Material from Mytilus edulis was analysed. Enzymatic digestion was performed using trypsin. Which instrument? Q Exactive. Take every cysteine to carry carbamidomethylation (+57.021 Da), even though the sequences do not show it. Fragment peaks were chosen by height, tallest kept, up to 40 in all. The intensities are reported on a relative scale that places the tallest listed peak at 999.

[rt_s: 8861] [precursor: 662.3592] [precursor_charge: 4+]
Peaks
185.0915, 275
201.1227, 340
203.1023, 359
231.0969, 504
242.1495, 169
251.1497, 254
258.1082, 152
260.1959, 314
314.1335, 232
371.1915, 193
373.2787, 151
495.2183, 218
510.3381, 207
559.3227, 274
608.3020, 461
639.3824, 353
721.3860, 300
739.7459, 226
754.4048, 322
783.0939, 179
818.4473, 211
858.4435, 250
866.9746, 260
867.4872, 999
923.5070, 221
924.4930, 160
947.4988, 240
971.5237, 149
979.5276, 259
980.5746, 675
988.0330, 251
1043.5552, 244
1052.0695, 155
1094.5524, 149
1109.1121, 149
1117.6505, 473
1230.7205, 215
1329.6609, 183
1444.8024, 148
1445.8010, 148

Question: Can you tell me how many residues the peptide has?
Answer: 22 residues in total.

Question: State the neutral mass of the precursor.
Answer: The calculation (m/z − 1.00728) × 4 returns 2645.408 Da.

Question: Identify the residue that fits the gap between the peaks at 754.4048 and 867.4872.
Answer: The gap comes to 113.0824. The residue that fits is leucine or isoleucine (L/I), residue mass 113.0841.

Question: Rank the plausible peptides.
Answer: VTTELQEICKDVLHLLDEHLLK, confident

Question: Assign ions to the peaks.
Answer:
| m/z | ion |
|---|---|
| 867.4872 | y7 |
| 980.5746 | y8 |
| 231.0969 | int(TE) |
| 1117.6505 | y9 |
| 203.1023 | int(TT) |
| 639.3824 | y5 |
| 201.1227 | b2 |
| 754.4048 | y6 |
| 260.1959 | y2 |
| 185.0915 | int(TT-H2O) |
| 559.3227 | y9^2 |
| 866.9746 | y14^2 |
| 979.5276 | y16-NH3^2 |
| 251.1497 | int(LH) |
| 988.0330 | y16^2 |
| 1043.5552 | y17-NH3^2 |
| 923.5070 | y15^2 |
| 495.2183 | int(LDEH) |
| 1230.7205 | y10 |
| 510.3381 | y4 |
| 371.1915 | int(ELQ) |
| 242.1495 | int(LQ) |
| 1052.0695 | y17^2 |
| 258.1082 | int(QE) |
| 373.2787 | y3 |
| 1445.8010 | y12 isotope |
| 1444.8024 | y12 |

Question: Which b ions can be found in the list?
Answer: b2.

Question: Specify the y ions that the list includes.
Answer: y2, y3, y4, y5, y6, y7, y8, y9, y10, y12, y14, y15, y16 and y17.